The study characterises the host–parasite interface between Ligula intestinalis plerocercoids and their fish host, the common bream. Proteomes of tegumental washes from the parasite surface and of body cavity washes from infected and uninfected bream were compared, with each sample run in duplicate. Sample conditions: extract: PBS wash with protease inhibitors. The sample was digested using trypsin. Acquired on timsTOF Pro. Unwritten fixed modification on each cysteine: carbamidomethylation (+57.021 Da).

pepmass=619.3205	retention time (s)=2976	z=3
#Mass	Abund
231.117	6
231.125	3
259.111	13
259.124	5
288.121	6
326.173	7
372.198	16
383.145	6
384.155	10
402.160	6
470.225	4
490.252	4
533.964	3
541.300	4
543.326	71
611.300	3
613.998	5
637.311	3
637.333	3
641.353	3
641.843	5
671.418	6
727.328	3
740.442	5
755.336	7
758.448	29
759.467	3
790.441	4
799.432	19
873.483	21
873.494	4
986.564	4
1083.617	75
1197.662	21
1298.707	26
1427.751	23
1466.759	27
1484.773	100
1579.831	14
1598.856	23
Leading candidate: (fo)-VMLGETNPIDSKPGTIR
Confidence: high
Runners-up: none
PTMs: formylation on the N-terminus
Monoisotopic mass: 1854.9509 Da
Error: -6.1 ppm
Precursor neutral mass: 1854.940 Da
Residues whose order the peaks leave open: V1-M2, P13-R17
Fragment matches: y5 543.326; y6 671.418; y7 758.448; y8 873.483; y9 986.564; y10 1083.617; y11 1197.662; y12 1298.707; y13 1427.751; y14 1484.773; y15++ 799.432; b2 259.111; b3 372.198; y7-H2O 740.442; y14-H2O 1466.759; b7-H2O 755.336; a2 231.117; internal GET 288.121; internal PID 326.173; internal GETN 402.160; internal PIDSK 541.300